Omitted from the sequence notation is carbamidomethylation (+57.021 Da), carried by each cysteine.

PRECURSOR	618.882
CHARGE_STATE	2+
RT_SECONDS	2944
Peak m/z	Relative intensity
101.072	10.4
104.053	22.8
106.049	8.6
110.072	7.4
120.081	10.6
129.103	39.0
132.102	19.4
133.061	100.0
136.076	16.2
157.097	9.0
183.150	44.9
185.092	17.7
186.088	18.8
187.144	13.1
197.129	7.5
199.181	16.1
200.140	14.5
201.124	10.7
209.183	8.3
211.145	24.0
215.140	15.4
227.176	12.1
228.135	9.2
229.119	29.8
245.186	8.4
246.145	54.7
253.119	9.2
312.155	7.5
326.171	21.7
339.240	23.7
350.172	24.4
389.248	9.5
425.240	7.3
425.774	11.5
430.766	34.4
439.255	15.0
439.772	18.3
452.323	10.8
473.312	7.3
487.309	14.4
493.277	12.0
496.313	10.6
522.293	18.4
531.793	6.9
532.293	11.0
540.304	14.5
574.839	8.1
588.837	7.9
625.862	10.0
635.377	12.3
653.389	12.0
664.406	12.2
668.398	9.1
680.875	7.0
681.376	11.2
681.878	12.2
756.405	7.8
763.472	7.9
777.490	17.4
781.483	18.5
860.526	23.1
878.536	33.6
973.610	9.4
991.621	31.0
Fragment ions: y1 = 133.06; a2 = 183.15; int. LT-CO = 187.14; int. LT-H2O = 197.13; int. LL-CO = 199.18; b2 = 211.15; int. LT = 215.14; int. LL = 227.18; y2-H2O = 228.14; y2-NH3 = 229.12; y2 = 246.15; int. PID = 326.17; b3 = 339.24; b7++ = 389.25; b8-H2O++ = 430.77; int. PIDL = 439.26; b8++ = 439.77; int. IKPI = 452.32; b9-H2O++ = 487.31; b9++ = 496.31; int. PIDLT = 540.30; int. PIDLTL = 653.39; b6 = 664.41; b7 = 777.49; b8-H2O = 860.53; b8 = 878.54; b9-H2O = 973.61; b9 = 991.62
Likeliest peptide: PIKPIDLTLLN
Conf.: 99%
Could also be: none in contention
Modified residues: none | Molecular formula: C58H101N13O16 | Theoretical neutral mass: 1235.7489 Da | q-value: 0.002 | Residues whose order the peaks leave open: P1-I2, P4-D6

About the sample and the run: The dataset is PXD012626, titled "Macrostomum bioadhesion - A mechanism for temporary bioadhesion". The material is from Macrostomum lignano. Sample details: strain: DV1; material: tail tissue; extract: deglycosylated. The proteins were cleaved with Lys-N. The spectra come from Q Exactive, and fragmentation was by HCD.